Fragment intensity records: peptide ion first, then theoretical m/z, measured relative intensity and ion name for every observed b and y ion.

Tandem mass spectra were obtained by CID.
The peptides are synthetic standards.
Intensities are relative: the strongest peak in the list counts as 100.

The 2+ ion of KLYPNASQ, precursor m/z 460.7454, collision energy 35
```
147.076=9% "y1"
234.108=13% "y2"
242.186=11% "b2"
305.146=3% "y3"
387.711=7% "b7^2"
405.250=89% "b3"
419.188=4% "y4"
502.302=3% "b4"
516.241=100% "y5"
616.345=3% "b5"
679.305=21% "y6"
687.382=20% "b6"
774.414=33% "b7"
```

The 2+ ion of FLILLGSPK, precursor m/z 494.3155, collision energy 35
```
244.166=10% "y2"
261.160=49% "b2"
331.198=20% "y3"
364.239=14% "y7^2"
374.244=61% "b3"
388.219=99% "y4"
420.781=5% "y8^2"
487.328=27% "b4"
501.303=68% "y5"
600.412=70% "b5"
614.387=52% "y6"
657.433=13% "b6"
727.471=100% "y7"
744.465=12% "b7"
840.555=7% "y8"
841.518=3% "b8"
```

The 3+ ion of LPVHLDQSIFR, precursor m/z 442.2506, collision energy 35
```
211.144=2% "b2"
322.187=12% "y2"
325.685=2% "y5^2"
338.195=8% "b6^2"
383.198=1% "y6^2"
402.224=7% "b7^2"
435.271=6% "y3"
447.271=1% "b4"
508.270=6% "y8^2"
522.303=13% "y4"
557.804=13% "y9^2"
560.355=1% "b5"
606.330=100% "y10^2"
650.362=5% "y5"
675.382=3% "b6"
765.389=2% "y6"
878.473=1% "y7"
890.473=2% "b8"
```

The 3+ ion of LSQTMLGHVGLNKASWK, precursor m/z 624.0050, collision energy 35
```
201.123=6% "b2"
329.182=2% "b3"
367.203=1% "y6^2"
420.224=1% "y3"
430.230=7% "b4"
452.256=4% "y8^2"
484.255=1% "b9^2"
491.261=4% "y4"
501.790=6% "y9^2"
512.766=1% "b10^2"
561.270=8% "b5"
569.308=2% "b11^2"
570.320=8% "y10^2"
598.830=52% "y11^2"
655.372=42% "y12^2"
674.354=4% "b6"
690.377=2% "b13^2"
720.893=57% "y13^2"
725.895=2% "b14^2"
733.399=4% "y6"
771.417=77% "y14^2"
835.446=100% "y15^2"
846.483=1% "y7"
862.451=6% "b16^2"
868.435=1% "b8"
878.962=85% "y16^2"
903.505=7% "y8"
967.503=1% "b9"
1002.573=2% "y9"
```

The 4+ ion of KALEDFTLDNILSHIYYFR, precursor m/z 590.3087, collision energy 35
```
313.223=1% "b3"
322.187=1% "y2"
381.203=2% "y5^2"
403.208=9% "b7^2"
404.557=4% "y9^3"
442.266=5% "b4"
449.732=5% "y6^2"
459.750=4% "b8^2"
480.914=4% "y11^3"
485.251=9% "y3"
493.248=24% "y7^2"
517.264=11% "b9^2"
518.609=14% "y12^3"
533.279=3% "b14^3"
549.790=100% "y8^2"
552.291=13% "y13^3"
557.293=9% "b5"
570.974=4% "b15^3"
574.285=11% "b10^2"
601.314=2% "y14^3"
606.332=18% "y9^2"
625.328=9% "b16^3"
630.827=12% "b11^2"
639.656=1% "y15^3"
648.314=7% "y4"
663.354=15% "y10^2"
679.682=4% "b17^3"
687.369=6% "b12^2"
704.361=15% "b6"
720.867=43% "y11^2"
730.885=3% "b13^2"
744.044=2% "y18^3"
761.398=3% "y5"
777.409=39% "y12^2"
799.415=7% "b14^2"
805.409=18% "b7"
827.933=16% "y13^2"
855.957=12% "b15^2"
918.493=3% "b8"
937.488=2% "b16^2"
1033.520=2% "b9"
1147.563=3% "b10"
```

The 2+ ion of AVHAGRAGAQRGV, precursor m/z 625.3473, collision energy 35
```
308.172=50% "b3"
379.209=22% "b4"
436.230=11% "b5"
459.267=6% "y4"
460.246=17% "b10^2"
471.765=17% "y10^2"
530.305=39% "y5"
538.297=100% "b11^2"
540.294=33% "y11^2"
566.808=22% "b12^2"
587.326=28% "y6"
592.331=28% "b6"
658.363=56% "y7"
663.369=6% "b7"
720.390=6% "b8"
791.427=11% "b9"
871.486=6% "y9"
919.486=17% "b10"
```

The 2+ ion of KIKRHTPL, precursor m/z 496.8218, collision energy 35
```
229.155=100% "y2"
242.186=7% "b2"
312.185=2% "y5^2"
330.202=16% "y3"
332.224=2% "b5^2"
370.281=3% "b3"
376.232=15% "y6^2"
382.748=19% "b6^2"
431.275=35% "b7^2"
432.774=57% "y7^2"
467.261=14% "y4"
526.382=20% "b4"
623.362=22% "y5"
663.441=23% "b5"
751.457=50% "y6"
764.489=77% "b6"
864.541=26% "y7"
```